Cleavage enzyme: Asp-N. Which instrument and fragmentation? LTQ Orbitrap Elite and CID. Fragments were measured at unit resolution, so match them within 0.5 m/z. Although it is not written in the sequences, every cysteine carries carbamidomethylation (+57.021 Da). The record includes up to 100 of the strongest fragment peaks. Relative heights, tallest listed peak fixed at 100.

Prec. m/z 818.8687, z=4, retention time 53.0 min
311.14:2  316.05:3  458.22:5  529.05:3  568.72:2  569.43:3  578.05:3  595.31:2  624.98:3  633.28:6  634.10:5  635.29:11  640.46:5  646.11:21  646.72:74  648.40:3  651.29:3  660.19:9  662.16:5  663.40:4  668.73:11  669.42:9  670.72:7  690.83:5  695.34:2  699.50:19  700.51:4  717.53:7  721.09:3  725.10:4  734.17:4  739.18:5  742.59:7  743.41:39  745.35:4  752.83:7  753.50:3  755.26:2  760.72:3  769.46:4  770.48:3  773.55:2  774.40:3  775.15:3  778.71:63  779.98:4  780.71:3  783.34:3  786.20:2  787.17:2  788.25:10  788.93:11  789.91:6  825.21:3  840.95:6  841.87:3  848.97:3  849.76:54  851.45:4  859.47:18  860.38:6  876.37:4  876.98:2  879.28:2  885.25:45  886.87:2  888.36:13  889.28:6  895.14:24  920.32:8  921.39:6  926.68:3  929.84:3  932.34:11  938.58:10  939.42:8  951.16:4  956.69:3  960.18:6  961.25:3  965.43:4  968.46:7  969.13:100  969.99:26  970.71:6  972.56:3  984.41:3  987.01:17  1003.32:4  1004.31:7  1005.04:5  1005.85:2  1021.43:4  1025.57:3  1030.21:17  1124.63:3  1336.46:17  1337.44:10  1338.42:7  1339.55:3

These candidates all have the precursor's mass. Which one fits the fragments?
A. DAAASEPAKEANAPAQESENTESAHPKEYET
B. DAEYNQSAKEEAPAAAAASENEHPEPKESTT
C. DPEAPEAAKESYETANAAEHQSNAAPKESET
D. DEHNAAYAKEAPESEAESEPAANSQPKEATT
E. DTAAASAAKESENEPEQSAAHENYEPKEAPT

DAEYNQSAKEEAPAAAAASENEHPEPKESTT (B). Matched b and y ions by option: 9 for A, 31 for B, 6 for C, 11 for D and 8 for E.

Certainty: 0.99
Assignments: 888.36 is y8+, 1025.57 is y9+, 635.29 is y11++, 699.50 is y12++, 778.71 is y14++, 849.76 is y16++, 885.25 is y17++, 969.13 is y19++, 646.72 is y19+++, 932.34 is y27+++, 316.05 is b3+, 879.28 is b8+, 1336.46 is b12+, 668.73 is b12++, 788.25 is b15++, 859.47 is b17++, 895.14 is b18++, 938.58 is b19++, 889.28 is y8+ M+1, 1337.44 is b12+ M+1